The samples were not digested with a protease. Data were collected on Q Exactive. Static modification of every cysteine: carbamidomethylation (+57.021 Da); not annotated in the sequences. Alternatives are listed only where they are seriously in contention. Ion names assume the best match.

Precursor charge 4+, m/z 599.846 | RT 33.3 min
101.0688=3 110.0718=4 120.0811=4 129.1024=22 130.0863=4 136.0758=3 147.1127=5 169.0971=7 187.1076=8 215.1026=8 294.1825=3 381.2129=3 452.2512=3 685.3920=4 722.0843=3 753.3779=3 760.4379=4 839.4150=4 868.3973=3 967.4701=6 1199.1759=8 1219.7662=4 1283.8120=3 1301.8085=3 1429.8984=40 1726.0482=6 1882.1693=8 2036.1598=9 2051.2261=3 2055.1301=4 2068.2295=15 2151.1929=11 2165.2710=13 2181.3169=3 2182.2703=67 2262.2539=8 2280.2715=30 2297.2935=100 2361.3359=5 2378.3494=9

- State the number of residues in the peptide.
  20 amino acid residues.

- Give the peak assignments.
  120.08 [imm. F], 129.10 [y1-H2O], 130.09 [y1-NH3], 147.11 [y1], 169.10 [int PA], 187.11 [a2], 215.10 [b2], 294.18 [y2], 381.21 [y3], 452.25 [y4], 839.42 [b7], 967.47 [b8], 1219.77 [y10], 1429.90 [y12], 1726.05 [y15], 2068.23 [y17], 2182.27 [y18], 2280.27 [y19-NH3], 2297.29 [y19]

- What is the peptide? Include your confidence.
    VDNWRPAQPLKNRKIKASFK (0.99)

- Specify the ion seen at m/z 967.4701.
  At m/z 967.4701: b8, corresponding to the first 8 residues (VDNWRPAQ), charge 1+.

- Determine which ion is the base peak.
  That's y19 at m/z 2297.2935, in other words the last 19 residues (DNWRPAQPLKNRKIKASFK), charge 1+.

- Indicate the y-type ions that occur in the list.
  y1, y2, y3, y4, y10, y12, y15, y17, y18 and y19.